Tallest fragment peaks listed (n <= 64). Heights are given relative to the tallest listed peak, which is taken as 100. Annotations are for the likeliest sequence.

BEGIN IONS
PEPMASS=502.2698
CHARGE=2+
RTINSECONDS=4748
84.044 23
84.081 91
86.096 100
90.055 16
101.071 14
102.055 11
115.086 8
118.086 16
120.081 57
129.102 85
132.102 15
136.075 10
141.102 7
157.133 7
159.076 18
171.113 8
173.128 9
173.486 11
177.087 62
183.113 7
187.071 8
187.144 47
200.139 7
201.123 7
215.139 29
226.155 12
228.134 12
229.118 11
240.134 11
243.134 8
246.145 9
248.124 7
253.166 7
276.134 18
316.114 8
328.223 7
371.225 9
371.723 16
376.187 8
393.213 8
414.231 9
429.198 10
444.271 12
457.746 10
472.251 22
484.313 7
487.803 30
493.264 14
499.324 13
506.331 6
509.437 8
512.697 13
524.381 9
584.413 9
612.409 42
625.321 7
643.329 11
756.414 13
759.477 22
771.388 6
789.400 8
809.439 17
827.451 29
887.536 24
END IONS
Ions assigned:
m/z 84.044: immonium E-H2O
m/z 86.096: immonium L/I
m/z 90.055: y1
m/z 102.055: immonium E
m/z 159.076: y2-H2O
m/z 177.087: y2
m/z 187.144: a2
m/z 215.139: b2
m/z 248.124: y3
m/z 316.114: int(GEE)
m/z 328.223: b3
m/z 429.198: int(LGEE)
m/z 493.264: prec-H2O²⁺
m/z 625.321: b6-H2O
m/z 643.329: b6
m/z 756.414: b7
m/z 771.388: y8-H2O
m/z 789.400: y8
m/z 809.439: b8-H2O
m/z 827.451: b8
Suggested sequence: TLLGEELASA, probability 0.99
Intensity explained: 38% | Backbone bonds with an ion: 6 of 9 | Source protein: Calcium-binding and coiled-coil domain-containing protein 1 (CALCOCO1, Q9P1Z2) | Protein's organism: Homo sapiens | Precursor neutral mass: 1002.525 Da | Residues whose order the peaks leave open: T1-L2, G4-E6

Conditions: The analysed material came from Homo sapiens. The sample: run type: fraction series; strain: SK-N-MC expressing HLA-A*02:01; material: cells; health: Ewing sarcoma; treatment: interferon gamma; dose: 100 IU/mL; time: 24 h; extract: HLA class I peptides (bb7.2 immunoprecipitation); fraction: 3. Data were acquired on peptides that had not been treated with a protease. The peptide ions were fragmented by HCD; the mass spectrometer was Orbitrap Fusion.